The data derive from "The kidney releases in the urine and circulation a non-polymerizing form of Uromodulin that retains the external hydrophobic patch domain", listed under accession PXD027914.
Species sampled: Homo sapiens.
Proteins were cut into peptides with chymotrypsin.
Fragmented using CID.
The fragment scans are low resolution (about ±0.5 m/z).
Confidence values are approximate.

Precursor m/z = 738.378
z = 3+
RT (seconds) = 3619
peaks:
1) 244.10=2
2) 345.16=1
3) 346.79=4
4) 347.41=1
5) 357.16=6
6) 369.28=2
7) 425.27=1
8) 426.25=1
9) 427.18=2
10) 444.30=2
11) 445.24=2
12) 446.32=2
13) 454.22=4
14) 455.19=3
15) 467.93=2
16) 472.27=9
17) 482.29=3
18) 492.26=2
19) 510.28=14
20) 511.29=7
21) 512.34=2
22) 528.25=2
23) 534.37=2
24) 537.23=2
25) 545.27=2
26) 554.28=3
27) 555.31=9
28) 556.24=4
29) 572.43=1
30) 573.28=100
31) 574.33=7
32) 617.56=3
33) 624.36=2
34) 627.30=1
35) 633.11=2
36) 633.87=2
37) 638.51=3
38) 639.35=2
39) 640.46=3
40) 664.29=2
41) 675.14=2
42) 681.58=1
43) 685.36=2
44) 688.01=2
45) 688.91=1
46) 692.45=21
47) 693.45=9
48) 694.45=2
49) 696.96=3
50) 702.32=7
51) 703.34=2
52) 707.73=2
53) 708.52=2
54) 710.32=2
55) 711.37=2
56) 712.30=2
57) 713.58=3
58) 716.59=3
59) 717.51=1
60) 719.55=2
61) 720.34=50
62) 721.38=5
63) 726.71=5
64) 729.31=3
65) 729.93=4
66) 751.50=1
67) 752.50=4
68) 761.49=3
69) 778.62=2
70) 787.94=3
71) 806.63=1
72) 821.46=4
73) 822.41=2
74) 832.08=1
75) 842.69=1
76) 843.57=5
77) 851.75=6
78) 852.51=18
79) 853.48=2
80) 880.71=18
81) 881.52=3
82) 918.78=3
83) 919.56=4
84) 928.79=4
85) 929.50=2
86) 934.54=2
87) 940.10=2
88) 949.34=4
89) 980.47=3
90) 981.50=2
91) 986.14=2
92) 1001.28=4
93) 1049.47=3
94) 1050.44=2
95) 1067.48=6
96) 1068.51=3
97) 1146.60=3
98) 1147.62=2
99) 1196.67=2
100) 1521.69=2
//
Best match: GC[+57.0215]VHPISTQSPDLEPILRHG 99%
PTMs: carbamidomethylation on C2
Matched intensity: 26%
Cleavages seen: 11 of 19
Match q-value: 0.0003
Protein match: Kininogen-1 (KNG1, P01042)
Location: 144-163
Taxon: Homo sapiens
Termini: one end was not made by the enzyme
Order taken from the database: G1-H4, S7-T8, P11-D12, P15-I16, L17-R18, H19-G20
Annotation: 346.79 y6++, 454.22 b4, 482.29 y4, 555.31 y15+++, 617.56 y11++, 640.46 b12++, 664.29 b6, 692.45 y6, 693.45 y6 isotope, 696.96 b13++, 761.49 b14++, 821.46 y7, 822.41 y7 isotope, 852.51 b8, 853.48 b8 isotope, 880.71 y16++, 980.47 b9, 981.50 b9 isotope, 1001.28 b18++, 1067.48 b10, 1068.51 b10 isotope, 1521.69 b14